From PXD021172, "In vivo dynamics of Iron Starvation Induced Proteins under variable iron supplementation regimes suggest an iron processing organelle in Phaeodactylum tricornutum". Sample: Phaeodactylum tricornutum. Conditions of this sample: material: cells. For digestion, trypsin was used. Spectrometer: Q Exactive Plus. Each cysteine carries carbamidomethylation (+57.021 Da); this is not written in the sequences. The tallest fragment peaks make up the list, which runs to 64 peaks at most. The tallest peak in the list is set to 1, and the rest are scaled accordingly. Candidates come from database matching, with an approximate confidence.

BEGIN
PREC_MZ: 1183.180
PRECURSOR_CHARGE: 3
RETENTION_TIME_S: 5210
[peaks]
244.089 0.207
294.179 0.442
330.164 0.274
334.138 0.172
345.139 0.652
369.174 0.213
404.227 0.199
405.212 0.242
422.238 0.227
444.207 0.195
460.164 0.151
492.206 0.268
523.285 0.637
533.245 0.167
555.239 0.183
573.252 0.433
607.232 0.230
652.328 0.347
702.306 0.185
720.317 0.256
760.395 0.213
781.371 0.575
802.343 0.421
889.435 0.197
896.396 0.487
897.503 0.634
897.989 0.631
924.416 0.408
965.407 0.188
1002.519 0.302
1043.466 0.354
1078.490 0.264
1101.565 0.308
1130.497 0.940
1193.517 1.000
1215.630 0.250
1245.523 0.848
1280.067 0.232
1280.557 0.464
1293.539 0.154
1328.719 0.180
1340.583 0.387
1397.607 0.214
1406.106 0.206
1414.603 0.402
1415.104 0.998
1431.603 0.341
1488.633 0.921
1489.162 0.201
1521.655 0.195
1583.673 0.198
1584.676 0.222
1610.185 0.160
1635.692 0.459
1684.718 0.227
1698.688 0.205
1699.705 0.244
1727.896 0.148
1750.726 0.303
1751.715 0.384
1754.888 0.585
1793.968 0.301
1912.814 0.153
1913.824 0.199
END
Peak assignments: {"y2+": 294.179, "b3+": 330.164, "int GEF": 334.138, "int TGGE": 345.139, "b4-H2O+": 369.174, "y3-H2O+": 404.227, "y3-NH3+": 405.212, "y3+": 422.238, "b5+": 444.207, "y4+": 523.285, "int DFRN": 533.245, "b6-H2O+": 555.239, "b6+": 573.252, "y5+": 652.328, "b7-H2O+": 702.306, "b7+": 720.317, "y6+": 781.371, "y7+": 896.396, "y8+": 1043.466, "y9+": 1130.497, "y10+": 1245.523, "y23++": 1414.603, "y23++ 13C": 1415.104, "y11+": 1431.603, "y12+": 1488.633, "b14+": 1521.655, "y13+": 1635.692, "b15+": 1684.718, "y14+": 1750.726, "b17+": 1912.814, "b17+ 13C": 1913.824}
Peptide: DITGGEFPGDFRNDYIDFGWDSFDEETQFK
Reliability: 99%
PTMs: none; Monoisotopic mass: 3546.5164 Da; Intensity explained: 55%; Cleavages seen: 19 of 29; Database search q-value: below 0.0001; Measured neutral mass: 3546.518 Da; Stretches of unproven order: D1-T3, P8-D14, F29-K30
Probable co-eluting peptide: SGLEWCIVRPGGLTVEPPTGIINVIEGEAGSIAR, charge 3, m/z 1183.29; its peaks: y8+ 760.395, y9+ 889.435, y10+ 1002.519, y12+ 1215.630, y13+ 1328.719, b16+ 1754.888, y18+ 1793.968